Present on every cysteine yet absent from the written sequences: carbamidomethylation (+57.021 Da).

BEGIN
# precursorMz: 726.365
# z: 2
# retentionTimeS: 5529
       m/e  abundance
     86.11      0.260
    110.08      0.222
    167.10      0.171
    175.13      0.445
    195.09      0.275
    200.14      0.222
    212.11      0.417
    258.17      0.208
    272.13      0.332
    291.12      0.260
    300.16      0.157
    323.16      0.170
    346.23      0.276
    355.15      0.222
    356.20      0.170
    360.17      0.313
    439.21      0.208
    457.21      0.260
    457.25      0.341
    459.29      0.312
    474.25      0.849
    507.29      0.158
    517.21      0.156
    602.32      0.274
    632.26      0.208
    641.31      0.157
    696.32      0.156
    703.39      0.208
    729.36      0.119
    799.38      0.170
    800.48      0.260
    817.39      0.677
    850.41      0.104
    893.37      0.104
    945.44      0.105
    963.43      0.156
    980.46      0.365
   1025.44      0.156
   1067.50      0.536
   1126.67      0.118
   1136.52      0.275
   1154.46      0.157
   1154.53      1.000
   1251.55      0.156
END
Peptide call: LSPSSYNTQLWR
Estimated confidence: 99%
Other contenders: none found
PTMs: none
Formula: C65H98N18O20
Explained intensity: 49%
Backbone bonds with an ion: 9 of 11
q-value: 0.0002
Species: Helicobacter pylori
Observed mass: 1450.715 Da
Fragment ions:
- y1, 175.13
- y3, 474.25
- y4, 602.32
- y5, 703.39
- y6, 817.39
- y7, 980.46
- y8, 1067.50
- y9, 1154.53
- y10, 1251.55
- b8, 850.41
- y3-NH3, 457.25
- y6-H2O, 799.38
- y6-NH3, 800.48
- y7-NH3, 963.43
- y9-H2O, 1136.52

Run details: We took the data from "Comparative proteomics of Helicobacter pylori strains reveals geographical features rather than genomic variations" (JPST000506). Sample details: organism: Helicobacter pylori. Proteins were digested with trypsin. Fragment m/z values are accurate only to about 0.5.